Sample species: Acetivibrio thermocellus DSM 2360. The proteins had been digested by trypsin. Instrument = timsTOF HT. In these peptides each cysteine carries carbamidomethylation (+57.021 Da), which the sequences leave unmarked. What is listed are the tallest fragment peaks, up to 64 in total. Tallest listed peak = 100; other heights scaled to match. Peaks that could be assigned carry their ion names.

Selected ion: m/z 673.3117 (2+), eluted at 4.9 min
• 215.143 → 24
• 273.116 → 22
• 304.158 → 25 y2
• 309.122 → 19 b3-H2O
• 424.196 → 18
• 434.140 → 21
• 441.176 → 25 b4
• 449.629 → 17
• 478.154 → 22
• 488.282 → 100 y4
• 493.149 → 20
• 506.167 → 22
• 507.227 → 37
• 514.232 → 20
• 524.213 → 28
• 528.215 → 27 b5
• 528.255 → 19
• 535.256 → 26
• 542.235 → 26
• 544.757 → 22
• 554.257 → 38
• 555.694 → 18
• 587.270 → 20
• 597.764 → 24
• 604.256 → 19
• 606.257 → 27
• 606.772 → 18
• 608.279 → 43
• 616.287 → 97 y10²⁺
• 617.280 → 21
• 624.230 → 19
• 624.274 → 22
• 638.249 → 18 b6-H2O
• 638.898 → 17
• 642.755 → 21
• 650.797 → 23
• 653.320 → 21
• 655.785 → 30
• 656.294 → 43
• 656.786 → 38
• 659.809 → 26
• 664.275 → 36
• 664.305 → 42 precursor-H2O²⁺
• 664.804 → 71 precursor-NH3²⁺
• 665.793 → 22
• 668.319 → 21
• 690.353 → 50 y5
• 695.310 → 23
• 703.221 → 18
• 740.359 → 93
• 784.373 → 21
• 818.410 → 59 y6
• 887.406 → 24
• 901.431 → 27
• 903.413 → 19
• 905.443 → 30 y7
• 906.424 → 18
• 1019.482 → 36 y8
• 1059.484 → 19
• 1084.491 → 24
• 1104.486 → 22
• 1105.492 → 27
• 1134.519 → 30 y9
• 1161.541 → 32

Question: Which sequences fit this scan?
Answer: NPDNSQW(ox)ALER, 0.90

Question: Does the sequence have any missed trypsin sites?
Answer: None.